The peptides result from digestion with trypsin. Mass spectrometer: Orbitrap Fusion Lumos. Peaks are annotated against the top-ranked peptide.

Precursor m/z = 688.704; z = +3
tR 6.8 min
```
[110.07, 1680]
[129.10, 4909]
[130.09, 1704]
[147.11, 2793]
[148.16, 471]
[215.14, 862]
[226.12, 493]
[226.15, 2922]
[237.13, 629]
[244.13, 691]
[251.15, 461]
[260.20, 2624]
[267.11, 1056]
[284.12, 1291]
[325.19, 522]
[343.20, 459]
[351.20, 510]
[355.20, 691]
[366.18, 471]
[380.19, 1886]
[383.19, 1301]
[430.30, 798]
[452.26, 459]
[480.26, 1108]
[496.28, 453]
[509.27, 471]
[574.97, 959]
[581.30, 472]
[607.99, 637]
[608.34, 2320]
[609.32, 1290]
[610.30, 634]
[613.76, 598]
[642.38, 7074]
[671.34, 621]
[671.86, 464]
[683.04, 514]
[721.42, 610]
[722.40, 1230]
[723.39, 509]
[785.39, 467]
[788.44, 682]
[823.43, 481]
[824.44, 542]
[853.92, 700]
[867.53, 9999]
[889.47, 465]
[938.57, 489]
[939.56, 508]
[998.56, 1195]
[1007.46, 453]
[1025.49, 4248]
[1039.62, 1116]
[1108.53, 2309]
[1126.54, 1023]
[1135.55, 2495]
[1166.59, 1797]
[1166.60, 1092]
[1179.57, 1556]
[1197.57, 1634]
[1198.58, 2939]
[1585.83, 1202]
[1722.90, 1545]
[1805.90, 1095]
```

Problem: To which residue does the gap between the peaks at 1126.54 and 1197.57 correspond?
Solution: gap=71.03; residue=alanine (A); residue mass=71.04

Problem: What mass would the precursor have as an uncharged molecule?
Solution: From (m/z − 1.00728) × 3 we get 2063.090 Da.

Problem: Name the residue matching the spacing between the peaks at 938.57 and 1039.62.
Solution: Spacing 101.05 -> threonine (T), residue mass 101.05.

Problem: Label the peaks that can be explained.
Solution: 147.11 y1 +K, 260.20 y2 +L, 430.30 y4 +AV, 642.38 y6 +PD, 867.53 y8 +PK, 938.57 y9 +A, 1039.62 y10 +T, 671.86 y13(2+) +TSD, 244.13 b2 +KD, 343.20 b3 +V, 480.26 b4 +H, 823.43 b7 +EIT, 1025.49 b9 +SD, 1126.54 b10 +T, 1197.57 b11 +A, 129.10 y1-H2O, 130.09 y1-NH3, 226.12 b2-H2O, 325.19 b3-H2O, 1108.53 b10-H2O, 1179.57 b11-H2O, 452.26 a4, 215.14 int. IT, 226.15 int. PK, 237.13 int. VH, 267.11 int. HE, 284.12 int. PDA, 366.18 int. VHE, 380.19 int. HEI, 383.19 int. PDAV, 496.28 int. PDAVL, 509.27 int. PKPDA, 608.34 int. PKPDAV, 110.07 immonium H, 939.56 y9 iso1

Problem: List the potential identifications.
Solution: {"KDVHEITSDTAPKPDAVLK": "99%"}

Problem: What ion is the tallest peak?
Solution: Peak at m/z 867.53, assigned y8: the last 8 residues (PKPDAVLK), charge 1+.